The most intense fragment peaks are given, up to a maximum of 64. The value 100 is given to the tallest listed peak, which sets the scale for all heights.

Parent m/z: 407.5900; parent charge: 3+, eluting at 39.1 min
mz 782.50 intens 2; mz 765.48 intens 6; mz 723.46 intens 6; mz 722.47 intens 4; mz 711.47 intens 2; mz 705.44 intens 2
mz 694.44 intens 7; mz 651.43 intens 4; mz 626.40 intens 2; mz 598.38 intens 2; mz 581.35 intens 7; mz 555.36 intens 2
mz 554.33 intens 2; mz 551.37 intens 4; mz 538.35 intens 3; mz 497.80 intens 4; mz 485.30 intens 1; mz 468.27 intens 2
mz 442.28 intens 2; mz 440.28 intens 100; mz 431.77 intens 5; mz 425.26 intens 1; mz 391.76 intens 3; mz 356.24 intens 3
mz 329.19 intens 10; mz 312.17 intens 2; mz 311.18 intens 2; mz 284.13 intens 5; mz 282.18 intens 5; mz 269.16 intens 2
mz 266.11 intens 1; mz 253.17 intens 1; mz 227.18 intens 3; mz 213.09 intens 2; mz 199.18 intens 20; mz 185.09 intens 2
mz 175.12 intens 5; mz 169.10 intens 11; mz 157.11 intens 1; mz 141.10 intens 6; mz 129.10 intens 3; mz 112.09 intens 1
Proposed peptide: LLDPALLRPGR (45%); alternatively IIDPAILRPGR (45%)
Observed mass: 1219.748 Da
Peak annotations (top candidate): y_8++ 440.28; a_2 199.18; PA internal 169.10; y_3 329.19; y_6-NH3 694.44; y_5-NH3 581.35; PA-CO internal 141.10; y_7-NH3 765.48; y_8-NH3++ 431.77; y_1 175.12; PAL internal 282.18; DPA internal 284.13; y_9++ 497.80; PALLR internal 551.37; y_7++ 391.76; b_2 227.18; y_6++ 356.24; y_3-NH3 312.17; y_4-NH3 468.27; y_5 598.38; y_3-H2O 311.18; y_6 711.47; y_10++ 554.33; DP internal 213.09; y_7 782.50; DP-CO internal 185.09; y_4 485.30; imm. R-NH3 112.09; y_1-H2O 157.11

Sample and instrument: The material is from Homo sapiens. Precursor fragmentation: HCD.